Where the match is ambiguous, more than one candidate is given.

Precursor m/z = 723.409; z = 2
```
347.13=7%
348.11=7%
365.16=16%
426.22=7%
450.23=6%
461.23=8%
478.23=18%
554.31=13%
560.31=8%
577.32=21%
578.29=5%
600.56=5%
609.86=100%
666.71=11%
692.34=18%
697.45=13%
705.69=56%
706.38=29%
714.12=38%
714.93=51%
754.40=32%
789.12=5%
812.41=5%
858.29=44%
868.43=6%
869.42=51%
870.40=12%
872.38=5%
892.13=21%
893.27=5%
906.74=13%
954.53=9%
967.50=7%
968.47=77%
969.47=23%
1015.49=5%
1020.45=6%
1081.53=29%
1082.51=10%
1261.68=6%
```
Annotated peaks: 426.22 [y3 +QLR[+10.0083]] | 554.31 [y4 +Q] | 754.40 [y6 +SL] | 869.42 [y7 +D] | 968.47 [y8 +V] | 1081.53 [y9 +L] | 609.86 [y10²⁺ +H] | 666.71 [y11²⁺ +N] | 365.16 [b3 +LNH] | 478.23 [b4 +L] | 577.32 [b5 +V] | 692.34 [b6 +D] | 1020.45 [b9 +SLQ] | 1261.68 [b11 +QL] | 347.13 [b3-H2O] | 348.11 [b3-NH3] | 461.23 [b4-NH3] | 560.31 [b5-NH3] | 450.23 [a4] | 714.12 [parent-H2O²⁺] | 578.29 [b5 iso1] | 870.40 [y7 iso1] | 969.47 [y8 iso1] | 1082.51 [y9 iso1]
Top candidate: LNHLVDSLQQLR[+10.0083]
Probability: 0.99
Chemical formula: C56[13C]6H106N16[15N]4O19; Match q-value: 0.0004; Species: Homo sapiens; Neutral mass: 1444.803 Da

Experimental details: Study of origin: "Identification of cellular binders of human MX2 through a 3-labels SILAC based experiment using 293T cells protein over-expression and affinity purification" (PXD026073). organism=Homo sapiens. Sample conditions: strain: 293T; material: cell lysate; extract: streptavidin affinity purification. The proteins had been digested by trypsin. Instrument used: LTQ Orbitrap Velos. MS2 resolution: low (0.5 m/z tolerance).